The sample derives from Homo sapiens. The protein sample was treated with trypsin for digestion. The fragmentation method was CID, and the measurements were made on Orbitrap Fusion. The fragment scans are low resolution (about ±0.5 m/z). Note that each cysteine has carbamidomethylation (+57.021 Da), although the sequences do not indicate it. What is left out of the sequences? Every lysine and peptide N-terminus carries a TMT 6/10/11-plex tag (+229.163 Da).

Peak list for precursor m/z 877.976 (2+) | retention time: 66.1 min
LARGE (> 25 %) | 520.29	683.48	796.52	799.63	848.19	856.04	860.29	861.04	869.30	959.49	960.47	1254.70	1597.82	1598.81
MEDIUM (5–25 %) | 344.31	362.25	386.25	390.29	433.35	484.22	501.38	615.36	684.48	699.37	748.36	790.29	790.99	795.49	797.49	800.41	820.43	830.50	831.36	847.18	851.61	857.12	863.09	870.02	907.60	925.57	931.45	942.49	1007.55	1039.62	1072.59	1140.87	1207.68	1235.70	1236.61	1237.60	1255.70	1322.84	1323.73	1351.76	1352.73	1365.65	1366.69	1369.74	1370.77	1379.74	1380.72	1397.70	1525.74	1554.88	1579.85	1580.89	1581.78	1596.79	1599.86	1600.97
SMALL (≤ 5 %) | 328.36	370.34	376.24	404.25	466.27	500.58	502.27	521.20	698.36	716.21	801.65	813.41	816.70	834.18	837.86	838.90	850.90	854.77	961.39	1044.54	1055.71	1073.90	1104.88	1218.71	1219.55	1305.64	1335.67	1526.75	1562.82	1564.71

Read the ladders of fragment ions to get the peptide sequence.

Given a precursor m/z of 877.976 and a charge of 2+, the neutral mass equals 1753.937 Da.

Take water plus a proton (19.018) as the start and read the y series from the C-terminus:
y1 376.24: +357.22 = K(+229.16)
y2 433.35: +57.11 = G
y4 683.48: +250.13 = possibly H + L/I, or S + Y
y5 796.52: +113.04 = L/I
y6 925.57: +129.05 = E
y7 1039.62: +114.05 = N
y9 1254.70: +215.08 = possibly N + T, or Q + S
y10 1369.74: +115.04 = D
From: last y ion; to: whole peptide (MH+); difference: 385.20 = R with the terminal +229.16

b series, read from the N-terminus, beginning at a proton (1.007):
b1 386.25: +385.24 = R with the terminal +229.16
b2 501.38: +115.13 = D
b3 615.36: +113.98 = N
b5 830.50: +215.14 = possibly N + T, or Q + S
b6 959.49: +128.99 = E
b7 1072.59: +113.10 = L/I
b8 1235.70: +163.11 = Y
b9 1322.84: +87.14 = S
b10 1379.74: +56.90 = G
Gap from the last b ion to MH+ - H2O: 357.19 = K(+229.16)

Joining the ladders at b 615.36 and y 1039.62: 100.97 = T

The sequence assigned to this spectrum is RDNTNEIYSGK, and its computed mass is 1753.936 Da. These steps cannot tell L from I.

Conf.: confident
Annotated peaks:
376.24: y1
433.35: y2
683.48: y4
796.52: y5
925.57: y6
1039.62: y7
1254.70: y9
1369.74: y10
386.25: b1
501.38: b2
615.36: b3
830.50: b5
959.49: b6
1072.59: b7
1235.70: b8
1322.84: b9
1379.74: b10
907.60: y6-18
1352.73: y10-17
484.22: b2-17
698.36: b4-18
699.37: b4-17
813.41: b5-17
942.49: b6-17
1218.71: b8-17
1305.64: b9-17
1207.68: a8
520.29: y3 or y7^2
869.30: parent-18^2
684.48: y4 iso1
797.49: y5 iso1
960.47: b6 iso1
1219.55: b8-17 iso1
1236.61: b8 iso1
1255.70: y9 iso1
1370.77: y10 iso1
1380.72: b10 iso1